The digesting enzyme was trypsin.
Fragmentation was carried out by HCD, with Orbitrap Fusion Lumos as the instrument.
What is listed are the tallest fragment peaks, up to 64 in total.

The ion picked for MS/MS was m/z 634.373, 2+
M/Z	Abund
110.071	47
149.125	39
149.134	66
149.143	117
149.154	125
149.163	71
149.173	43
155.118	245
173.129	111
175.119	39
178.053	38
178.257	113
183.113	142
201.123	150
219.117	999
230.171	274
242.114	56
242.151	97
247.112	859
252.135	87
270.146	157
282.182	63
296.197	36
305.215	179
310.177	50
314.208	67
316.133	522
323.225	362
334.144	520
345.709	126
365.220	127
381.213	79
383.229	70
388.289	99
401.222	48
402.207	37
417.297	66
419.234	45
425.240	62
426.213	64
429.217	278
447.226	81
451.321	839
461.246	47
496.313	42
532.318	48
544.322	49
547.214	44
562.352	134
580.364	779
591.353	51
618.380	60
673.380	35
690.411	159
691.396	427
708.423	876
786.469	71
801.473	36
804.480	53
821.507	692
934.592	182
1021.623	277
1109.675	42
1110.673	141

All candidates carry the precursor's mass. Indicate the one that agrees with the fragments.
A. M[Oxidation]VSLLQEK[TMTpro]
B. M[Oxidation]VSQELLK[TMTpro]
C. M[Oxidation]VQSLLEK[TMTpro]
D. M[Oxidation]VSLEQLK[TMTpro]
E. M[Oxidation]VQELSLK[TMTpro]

A; M[Oxidation]VSLLQEK[TMTpro].

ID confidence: 0.90
Peak annotations:
* 173.129 = int. SL-CO
* 183.113 = b2-CH4SO
* 201.123 = int. SL
* 219.117 = a2
* 242.151 = int. LQ
* 247.112 = b2
* 270.146 = b3-CH4SO
* 296.197 = int. SLL-H2O
* 305.215 = cleaved tag
* 314.208 = int. SLL
* 316.133 = b3-H2O
* 334.144 = b3
* 383.229 = b4-CH4SO
* 419.234 = a4
* 429.217 = b4-H2O
* 447.226 = b4
* 451.321 = y1
* 496.313 = b5-CH4SO
* 562.352 = y2-H2O
* 580.364 = y2
* 690.411 = y3-H2O
* 691.396 = y3-NH3
* 708.423 = y3
* 804.480 = y4-NH3
* 821.507 = y4
* 934.592 = y5
* 1021.623 = y6